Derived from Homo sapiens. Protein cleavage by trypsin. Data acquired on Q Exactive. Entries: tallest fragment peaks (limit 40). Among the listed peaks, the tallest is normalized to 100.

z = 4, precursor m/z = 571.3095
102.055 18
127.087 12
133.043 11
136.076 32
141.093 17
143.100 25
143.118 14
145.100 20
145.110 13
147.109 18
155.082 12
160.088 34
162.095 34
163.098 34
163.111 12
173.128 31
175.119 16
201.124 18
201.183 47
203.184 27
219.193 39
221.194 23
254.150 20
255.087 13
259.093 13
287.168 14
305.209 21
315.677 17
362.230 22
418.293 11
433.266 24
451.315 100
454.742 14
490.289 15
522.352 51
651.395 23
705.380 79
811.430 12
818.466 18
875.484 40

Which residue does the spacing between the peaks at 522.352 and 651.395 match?
The gap comes to 129.043. The residue that fits is glutamate (E), residue mass 129.043.

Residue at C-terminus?
K, that is, lysine.

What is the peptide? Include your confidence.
{"[iTRAQ8plex]-GAGTGGLGLTVEGPC[Carbamidomethyl]EAK[iTRAQ8plex]": "99%"}

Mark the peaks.
102.055: imm(E), 133.043: imm(C(cam)), 305.209: intact tag, 362.230: b1, 433.266: b2, 451.315: y1, 454.742: y5++, 490.289: b3, 522.352: y2, 651.395: y3, 705.380: b6, 811.430: y4, 818.466: b7, 875.484: b8

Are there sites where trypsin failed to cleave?
No, none.

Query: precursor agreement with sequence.
theoretical_mz=571.3122; error=-4.8 ppm.

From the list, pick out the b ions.
b1, b2, b3, b6, b7 and b8.